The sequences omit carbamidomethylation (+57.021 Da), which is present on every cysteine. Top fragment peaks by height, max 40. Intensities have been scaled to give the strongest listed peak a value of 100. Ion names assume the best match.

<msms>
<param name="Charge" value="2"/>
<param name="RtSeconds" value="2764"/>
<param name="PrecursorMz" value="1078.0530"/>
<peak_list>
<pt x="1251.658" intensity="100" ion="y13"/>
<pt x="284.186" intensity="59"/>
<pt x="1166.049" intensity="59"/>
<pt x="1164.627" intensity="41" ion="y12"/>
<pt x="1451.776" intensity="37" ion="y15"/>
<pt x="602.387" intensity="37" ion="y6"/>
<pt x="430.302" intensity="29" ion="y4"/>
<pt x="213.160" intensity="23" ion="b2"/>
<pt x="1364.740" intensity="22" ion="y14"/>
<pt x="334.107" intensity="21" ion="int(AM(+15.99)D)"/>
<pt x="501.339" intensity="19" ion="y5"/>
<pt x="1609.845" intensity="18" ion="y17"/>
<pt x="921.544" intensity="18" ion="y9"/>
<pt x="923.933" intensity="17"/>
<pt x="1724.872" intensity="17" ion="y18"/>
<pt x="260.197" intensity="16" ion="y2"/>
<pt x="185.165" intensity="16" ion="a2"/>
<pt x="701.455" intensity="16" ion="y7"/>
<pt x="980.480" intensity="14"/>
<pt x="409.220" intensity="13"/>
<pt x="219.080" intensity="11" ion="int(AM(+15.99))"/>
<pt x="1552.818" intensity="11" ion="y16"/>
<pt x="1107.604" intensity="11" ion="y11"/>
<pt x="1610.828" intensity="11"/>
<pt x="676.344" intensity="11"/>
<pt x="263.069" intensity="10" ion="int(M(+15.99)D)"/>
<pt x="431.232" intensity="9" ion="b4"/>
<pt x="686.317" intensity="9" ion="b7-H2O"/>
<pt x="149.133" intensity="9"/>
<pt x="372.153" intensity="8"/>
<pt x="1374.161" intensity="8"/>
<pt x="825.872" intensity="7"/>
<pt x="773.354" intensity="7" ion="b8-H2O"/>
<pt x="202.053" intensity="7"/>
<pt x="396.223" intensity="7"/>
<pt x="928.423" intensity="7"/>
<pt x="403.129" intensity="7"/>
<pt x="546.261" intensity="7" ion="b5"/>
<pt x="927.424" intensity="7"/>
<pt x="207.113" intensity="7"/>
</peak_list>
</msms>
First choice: VLAM(+15.99)DGTSISGGEGYVTAGLLK
Probability: 99%
Mods: oxidation on M4
Error: +1.7 ppm
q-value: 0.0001

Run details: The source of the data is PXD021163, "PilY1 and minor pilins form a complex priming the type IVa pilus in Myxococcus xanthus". The origin of the sample is Myxococcus xanthus DK 1622. Experimental condition: strain: DK1622 derivative. The proteins had been digested by trypsin. The mass spectrometer used for acquisition was Q Exactive.